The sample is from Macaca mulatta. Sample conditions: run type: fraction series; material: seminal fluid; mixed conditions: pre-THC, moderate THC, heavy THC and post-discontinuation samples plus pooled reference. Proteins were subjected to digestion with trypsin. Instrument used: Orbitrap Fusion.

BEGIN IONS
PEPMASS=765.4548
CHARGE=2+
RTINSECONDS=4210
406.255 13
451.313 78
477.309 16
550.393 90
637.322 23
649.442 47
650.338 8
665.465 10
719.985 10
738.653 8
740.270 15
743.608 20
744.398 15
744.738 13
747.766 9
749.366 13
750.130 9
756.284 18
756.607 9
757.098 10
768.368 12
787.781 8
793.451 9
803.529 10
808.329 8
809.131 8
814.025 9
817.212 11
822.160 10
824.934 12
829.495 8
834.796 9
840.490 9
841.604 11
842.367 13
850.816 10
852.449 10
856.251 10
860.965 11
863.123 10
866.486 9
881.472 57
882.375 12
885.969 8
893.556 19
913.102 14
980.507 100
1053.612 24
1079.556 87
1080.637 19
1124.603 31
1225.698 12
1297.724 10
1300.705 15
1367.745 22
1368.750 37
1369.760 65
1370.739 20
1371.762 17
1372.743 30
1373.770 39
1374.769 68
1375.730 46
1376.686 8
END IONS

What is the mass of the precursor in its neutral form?
1528.895 Da, calculated as (m/z − 1.00728) × 2.

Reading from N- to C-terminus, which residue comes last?
That is lysine (K).

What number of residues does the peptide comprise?
Number of residues: 8.

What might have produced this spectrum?
[+304.2071]-TAC[+57.0215]MLVVK[+304.2071]
P(correct): 99%

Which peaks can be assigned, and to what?
406.255 → b_1
451.313 → y_1
477.309 → b_2
550.393 → y_2
637.322 → b_3
649.442 → y_3
768.368 → b_4
881.472 → b_5
893.556 → y_5
980.507 → b_6
1053.612 → y_6
1079.556 → b_7
1124.603 → y_7

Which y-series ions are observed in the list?
y1, y2, y3, y5, y6 and y7.